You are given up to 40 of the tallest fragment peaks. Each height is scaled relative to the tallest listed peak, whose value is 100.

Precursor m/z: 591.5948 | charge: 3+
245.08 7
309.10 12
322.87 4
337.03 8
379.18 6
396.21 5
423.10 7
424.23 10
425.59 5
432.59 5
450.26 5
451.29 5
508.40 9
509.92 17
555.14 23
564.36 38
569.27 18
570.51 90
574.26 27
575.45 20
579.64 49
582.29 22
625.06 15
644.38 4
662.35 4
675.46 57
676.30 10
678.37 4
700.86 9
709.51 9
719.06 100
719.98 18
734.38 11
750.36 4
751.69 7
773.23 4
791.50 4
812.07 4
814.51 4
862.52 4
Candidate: [+42.0106]-MYSTDDGVQFHAFGR - 0.80
Observed mass: 1771.763 Da
Assigned peaks:
245.08 7 unknown
309.10 12 a(2)
322.87 4 unknown
337.03 8 b(2)
379.18 6 y(3)
396.21 5 a(3)
423.10 7 unknown
424.23 10 b(3)
425.59 5 unknown
432.59 5 unknown
450.26 5 y(4)
451.29 5 unknown
508.40 9 unknown
509.92 17 y(9)(2+)
555.14 23 unknown
564.36 38 unknown
569.27 18 y(5)-H2O
570.51 90 unknown
574.26 27 unknown
575.45 20 unknown
579.64 49 unknown
582.29 22 unknown
625.06 15 y(11)(2+)
644.38 4 unknown
662.35 4 b(11)(2+)
675.46 57 y(12)(2+)
676.30 10 unknown
678.37 4 unknown
700.86 9 unknown
709.51 9 unknown
719.06 100 y(13)(2+)
719.98 18 unknown
734.38 11 y(6)
750.36 4 unknown
751.69 7 unknown
773.23 4 unknown
791.50 4 unknown
812.07 4 b(7)
814.51 4 unknown
862.52 4 y(7)

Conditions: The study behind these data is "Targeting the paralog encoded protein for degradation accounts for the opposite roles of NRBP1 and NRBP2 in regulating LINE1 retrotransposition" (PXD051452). Organism: Homo sapiens. The study asks how the paralogous pseudokinases NRBP1 and NRBP2 regulate LINE1 retrotransposition. Endogenous NRBP1/2 was immunoprecipitated from MCF-7 cells with an antibody recognising both proteins and compared with a normal rabbit IgG control, in three replicates, to define the interactome. Conditions of this sample: strain: MCF-7; material: cells; extract: immunoprecipitate, in-gel trypsin digest. enzyme=trypsin. The fragment scans are low resolution (about ±0.5 m/z).